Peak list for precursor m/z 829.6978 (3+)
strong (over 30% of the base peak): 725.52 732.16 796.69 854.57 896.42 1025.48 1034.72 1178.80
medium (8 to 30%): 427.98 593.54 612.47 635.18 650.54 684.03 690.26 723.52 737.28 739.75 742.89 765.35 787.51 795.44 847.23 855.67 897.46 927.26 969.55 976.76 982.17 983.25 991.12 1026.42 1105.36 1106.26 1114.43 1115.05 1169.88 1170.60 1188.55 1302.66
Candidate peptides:
- IRQDVLEDSENYETC[+57.0215]QSC[+57.0215]QI	confident
Modified residues: carbamidomethylation on C15 and carbamidomethylation on C18
Theoretical neutral mass: 2486.0690 Da
Error: +1.0 ppm
Cleavages seen: 14 of 19
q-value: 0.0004
Protein match: Ribonucleoside-diphosphate reductase (nrdE, Q601P3)
Species: Mesomycoplasma hyopneumoniae
Peak identities: y6 at 795.44; y7 at 896.42; y8 at 1025.48; y9 at 1188.55; y10 at 1302.66; b5 at 612.47; b6 at 725.52; b7 at 854.57; b7++ at 427.98; b8 at 969.55; b10++ at 593.54; b11++ at 650.54; b12++ at 732.16; b13++ at 796.69; b14++ at 847.23; b15++ at 927.26; b16++ at 991.12; b17++ at 1034.72; b18++ at 1114.43; b19++ at 1178.80; b13-H2O++ at 787.51; b16-H2O++ at 982.17; b7 isotope at 855.67; y7 isotope at 897.46; y8 isotope at 1026.42

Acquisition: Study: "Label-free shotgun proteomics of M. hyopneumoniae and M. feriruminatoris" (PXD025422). Species listed for the study: Mesomycoplasma hyopneumoniae 232 and Mycoplasma feriruminatoris. The sample: strain: 232; material: cells; medium: Hayflick medium without glucose with 0.5% sodium pyruvate; time: 48 h growth. Digestion: trypsin. Fragmentation by CID; spectra measured on LTQ Orbitrap Velos. The fragment scans are low resolution (about ±0.5 m/z).